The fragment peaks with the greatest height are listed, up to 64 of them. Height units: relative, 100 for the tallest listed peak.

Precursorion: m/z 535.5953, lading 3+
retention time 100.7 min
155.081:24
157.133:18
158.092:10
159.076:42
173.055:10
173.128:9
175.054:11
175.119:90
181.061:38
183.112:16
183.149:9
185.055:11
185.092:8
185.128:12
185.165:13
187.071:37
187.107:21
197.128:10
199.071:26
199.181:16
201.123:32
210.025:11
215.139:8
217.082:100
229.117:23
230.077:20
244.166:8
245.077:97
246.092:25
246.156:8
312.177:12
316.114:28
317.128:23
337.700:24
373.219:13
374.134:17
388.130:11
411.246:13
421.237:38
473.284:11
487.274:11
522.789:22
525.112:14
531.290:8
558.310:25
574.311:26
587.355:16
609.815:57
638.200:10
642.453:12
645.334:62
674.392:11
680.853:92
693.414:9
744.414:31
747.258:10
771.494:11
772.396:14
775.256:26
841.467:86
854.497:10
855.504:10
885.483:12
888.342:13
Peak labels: int AL-CO 157.13, y_1-NH3 158.09, int AC 175.05, y_1 175.12, int AL 185.13, int LT-H2O 197.13, int LD-CO 201.12, int LT 215.14, a_2 217.08, int LD 229.12, b_2 245.08, int AAC 246.09, b_3 316.11, int AACA 317.13, y_5^2 337.70, y_8^2 487.27, y_9^2 522.79, y_10^2 558.31, y_11^2 609.82, y_12^2 645.33, y_5 674.39, y_13^2 680.85, y_6-NH3 772.40, y_7-NH3 885.48
Sequences that fit:
#1 DEAACAAALDELTRR 0.99
Mass error: +1.0 ppm; Share of listed intensity explained: 53%; Cleavages seen: 8 of 14; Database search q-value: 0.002; Precursor neutral mass: 1603.764 Da

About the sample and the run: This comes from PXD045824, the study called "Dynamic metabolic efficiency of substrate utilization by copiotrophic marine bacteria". Organisms in this study: Alteromonas macleodii and Ruegeria pomeroyi DSS-3. Recorded for this sample: strain: DSS-3; material: cells; medium: acetate. Proteins were cut into peptides with trypsin. Instrument used: Orbitrap Fusion.